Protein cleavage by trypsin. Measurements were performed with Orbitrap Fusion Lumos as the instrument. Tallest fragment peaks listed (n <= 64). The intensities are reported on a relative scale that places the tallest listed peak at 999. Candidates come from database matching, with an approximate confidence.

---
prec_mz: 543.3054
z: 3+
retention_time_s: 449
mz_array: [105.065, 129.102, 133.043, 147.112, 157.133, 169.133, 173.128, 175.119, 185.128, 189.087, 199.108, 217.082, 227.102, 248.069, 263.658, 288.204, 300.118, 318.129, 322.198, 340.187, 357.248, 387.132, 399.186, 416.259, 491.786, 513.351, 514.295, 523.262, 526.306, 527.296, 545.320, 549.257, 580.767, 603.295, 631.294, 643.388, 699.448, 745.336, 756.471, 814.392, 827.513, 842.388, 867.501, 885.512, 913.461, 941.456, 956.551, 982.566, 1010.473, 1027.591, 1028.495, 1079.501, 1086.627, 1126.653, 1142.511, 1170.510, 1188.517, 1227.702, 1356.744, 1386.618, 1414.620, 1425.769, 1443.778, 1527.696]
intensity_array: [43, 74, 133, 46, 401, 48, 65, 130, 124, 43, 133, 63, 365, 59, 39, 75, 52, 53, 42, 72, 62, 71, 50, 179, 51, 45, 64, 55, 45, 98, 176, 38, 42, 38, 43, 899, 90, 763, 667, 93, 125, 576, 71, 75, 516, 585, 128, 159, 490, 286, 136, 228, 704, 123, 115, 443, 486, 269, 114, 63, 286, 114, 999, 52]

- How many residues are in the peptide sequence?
  15 residues in total.

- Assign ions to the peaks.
  129.102: y1-18; 147.112: y1; 157.133: a2; 185.128: b2; 300.118: internal-SET-18; 318.129: internal-SET; 357.248: y3; 513.351: y4; 514.295: y9^2; 699.448: y6; 827.513: y7; 956.551: y8; 1027.591: y9; 1126.653: y10; 1227.702: y11; 1356.744: y12; 1425.769: y13-18; 1443.778: y13

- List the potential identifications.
  ALSETVAEQSVRPLK
How sure: 0.99
Close rivals: -
Apparently also in the isolation window: VAHHGENPVSC[Carbamidomethyl]PELVQQLR, 4+, precursor 543.28. Ions: 175.119: y1; 288.204: y2; 416.259: y3; 631.294: b6; 643.388: y5; 745.336: b7; 756.471: y6; 842.388: b8; 885.512: y7; 941.456: b9; 982.566: y8; 1028.495: b10; 1188.517: b11; 1414.620: b13; 1527.696: b14